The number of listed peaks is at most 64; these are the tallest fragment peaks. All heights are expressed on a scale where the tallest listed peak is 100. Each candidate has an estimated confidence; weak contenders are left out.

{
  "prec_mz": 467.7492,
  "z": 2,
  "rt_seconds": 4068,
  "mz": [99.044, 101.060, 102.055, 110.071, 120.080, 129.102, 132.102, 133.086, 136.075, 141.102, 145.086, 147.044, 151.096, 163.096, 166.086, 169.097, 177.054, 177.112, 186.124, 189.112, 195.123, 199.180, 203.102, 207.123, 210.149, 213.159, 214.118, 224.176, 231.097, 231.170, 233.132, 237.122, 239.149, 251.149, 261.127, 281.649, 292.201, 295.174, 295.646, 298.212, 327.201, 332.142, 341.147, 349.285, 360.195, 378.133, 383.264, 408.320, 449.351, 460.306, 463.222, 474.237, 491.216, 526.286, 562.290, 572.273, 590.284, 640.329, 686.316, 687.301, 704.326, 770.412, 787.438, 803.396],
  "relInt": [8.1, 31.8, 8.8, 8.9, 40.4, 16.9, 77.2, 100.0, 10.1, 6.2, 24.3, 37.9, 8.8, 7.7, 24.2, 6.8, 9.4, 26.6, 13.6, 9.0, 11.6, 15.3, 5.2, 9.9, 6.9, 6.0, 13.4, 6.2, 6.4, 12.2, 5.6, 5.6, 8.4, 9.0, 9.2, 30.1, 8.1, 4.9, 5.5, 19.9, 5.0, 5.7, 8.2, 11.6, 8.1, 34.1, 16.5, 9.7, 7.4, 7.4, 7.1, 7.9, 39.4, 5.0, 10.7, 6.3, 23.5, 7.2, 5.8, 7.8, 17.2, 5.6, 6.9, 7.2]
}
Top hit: TEM(+15.99)LVNVL
Assignment confidence: almost certain, 99%
Calculated mass: 933.4841 Da; Precursor error: -0.3 ppm; Intensity explained: 33%; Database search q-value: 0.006; Precursor neutral mass: 933.484 Da; Residues the ladder does not order: T1-E2
Peak assignments: 132.102 y1, 491.216 b4, 378.133 b3, 590.284 b5, 704.326 b6, 231.170 y2, 562.290 a5, 102.055 imm E, 360.195 internal M(+15.99)LV, 474.237 internal M(+15.99)LVN, 687.301 b6-NH3, 803.396 b7, 640.329 b6-CH4SO, 463.222 a4, 231.097 b2, 572.273 b5-H2O, 213.159 y2-H2O, 686.316 b6-H2O, 203.102 a2, 526.286 b5-CH4SO, 327.201 y3-H2O

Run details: The sample comes from Homo sapiens. Experimental condition: strain: LP-1; material: cell line MHC class I immunopeptides; extract: 50% acetonitrile C18 elution. No protease step here; the peptides were measured undigested. Acquisition: HCD on Q Exactive.